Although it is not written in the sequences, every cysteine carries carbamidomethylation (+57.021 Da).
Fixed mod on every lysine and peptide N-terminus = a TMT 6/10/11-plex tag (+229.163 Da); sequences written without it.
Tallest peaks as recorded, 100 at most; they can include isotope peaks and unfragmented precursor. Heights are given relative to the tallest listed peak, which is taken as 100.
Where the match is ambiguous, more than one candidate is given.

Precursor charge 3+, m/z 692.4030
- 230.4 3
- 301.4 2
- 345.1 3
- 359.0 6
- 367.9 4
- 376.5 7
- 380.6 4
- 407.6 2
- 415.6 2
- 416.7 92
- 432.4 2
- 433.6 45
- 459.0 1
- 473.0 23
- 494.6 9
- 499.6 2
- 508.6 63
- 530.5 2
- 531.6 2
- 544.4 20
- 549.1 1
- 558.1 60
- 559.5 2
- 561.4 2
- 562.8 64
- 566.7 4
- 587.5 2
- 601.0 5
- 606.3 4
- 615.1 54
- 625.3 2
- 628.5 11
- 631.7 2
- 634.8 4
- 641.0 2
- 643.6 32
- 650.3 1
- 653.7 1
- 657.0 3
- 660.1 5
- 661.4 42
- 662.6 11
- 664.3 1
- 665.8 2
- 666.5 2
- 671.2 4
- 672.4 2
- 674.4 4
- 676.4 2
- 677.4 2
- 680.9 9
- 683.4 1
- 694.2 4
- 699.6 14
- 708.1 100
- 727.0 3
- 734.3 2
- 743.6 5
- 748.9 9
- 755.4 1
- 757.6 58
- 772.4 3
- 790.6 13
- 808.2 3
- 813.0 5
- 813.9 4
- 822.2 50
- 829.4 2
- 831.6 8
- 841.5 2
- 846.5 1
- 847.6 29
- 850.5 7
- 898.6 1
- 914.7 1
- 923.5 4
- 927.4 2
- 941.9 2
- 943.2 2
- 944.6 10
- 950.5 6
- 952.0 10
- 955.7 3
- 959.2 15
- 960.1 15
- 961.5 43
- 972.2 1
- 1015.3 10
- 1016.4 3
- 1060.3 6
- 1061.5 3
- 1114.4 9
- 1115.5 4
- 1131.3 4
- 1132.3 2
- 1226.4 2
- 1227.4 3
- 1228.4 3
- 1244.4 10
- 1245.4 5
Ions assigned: 708.1 b9++, 416.7 b3++, 508.6 b5++, 558.1 b6++, 757.6 b10++, 615.1 b7++, 822.2 b11++, 433.6 y2+, 961.5 y7+, 661.4 y4+, 643.6 b8++, 847.6 y6+, 473.0 b4++ or y7-NH3++, 544.4 y3-H2O+, 790.6 y5+, 662.6 y4+ M+1, 944.6 b4+, 831.6 b3+, 850.5 b12++, 772.4 y5-H2O+
Hits:
- KEDIAVNGEVEGK - 0.99
Chemical formula: C82[13C]12H158N19[15N]3O29; Precursor error: -0.3 ppm; Cleavages seen: 10 of 12; Source protein: Neurofilament medium polypeptide (NEFM, P07197); Organism: Homo sapiens

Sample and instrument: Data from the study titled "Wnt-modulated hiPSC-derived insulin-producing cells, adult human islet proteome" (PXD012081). The sample is from Homo sapiens. Sample details: run type: fraction series; material: hiPSC-derived pancreatic endocrine cells and adult pancreatic islets (mixed in TMT pool); extract: basic pH reversed-phase peptide fraction. Protease used: trypsin. The instrument in this experiment was Orbitrap Fusion; ions were fragmented by CID. Fragments were measured at unit resolution, so match them within 0.5 m/z.